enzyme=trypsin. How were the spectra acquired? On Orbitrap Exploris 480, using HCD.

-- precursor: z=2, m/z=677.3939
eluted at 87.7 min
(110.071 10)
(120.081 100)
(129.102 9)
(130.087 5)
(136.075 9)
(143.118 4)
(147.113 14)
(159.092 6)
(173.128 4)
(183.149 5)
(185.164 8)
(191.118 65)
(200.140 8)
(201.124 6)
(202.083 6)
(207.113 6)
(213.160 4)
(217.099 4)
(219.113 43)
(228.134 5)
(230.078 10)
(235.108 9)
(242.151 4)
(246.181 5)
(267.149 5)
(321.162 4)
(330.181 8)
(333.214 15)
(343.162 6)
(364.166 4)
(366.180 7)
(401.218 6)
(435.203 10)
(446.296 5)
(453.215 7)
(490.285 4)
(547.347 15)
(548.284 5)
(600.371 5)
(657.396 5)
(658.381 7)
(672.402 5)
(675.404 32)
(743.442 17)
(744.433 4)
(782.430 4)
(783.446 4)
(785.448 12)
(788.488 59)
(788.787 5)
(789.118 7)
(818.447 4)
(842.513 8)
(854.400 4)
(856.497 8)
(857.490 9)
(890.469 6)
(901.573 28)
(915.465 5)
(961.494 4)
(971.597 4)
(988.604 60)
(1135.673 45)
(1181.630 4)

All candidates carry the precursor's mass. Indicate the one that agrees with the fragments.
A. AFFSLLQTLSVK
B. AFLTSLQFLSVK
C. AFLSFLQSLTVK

The answer is A, AFFSLLQTLSVK.

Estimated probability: 0.99
Peak identities: immonium F at 120.081, y1-H2O at 129.102, y1-NH3 at 130.087, y1 at 147.113, internal SL-CO at 173.128, a2 at 191.118, internal SL at 201.124, internal FS-CO at 207.113, internal FS-H2O at 217.099, b2 at 219.113, internal FS at 235.108, internal LQ at 242.151, y2 at 246.181, y3 at 333.214, b3 at 366.180, b4-H2O at 435.203, y4 at 446.296, b4 at 453.215, y5 at 547.347, b5-H2O at 548.284, y6-H2O at 657.396, y6-NH3 at 658.381, y6 at 675.404, y7 at 788.488, b8-H2O at 890.469, y8 at 901.573, y9 at 988.604, y10 at 1135.673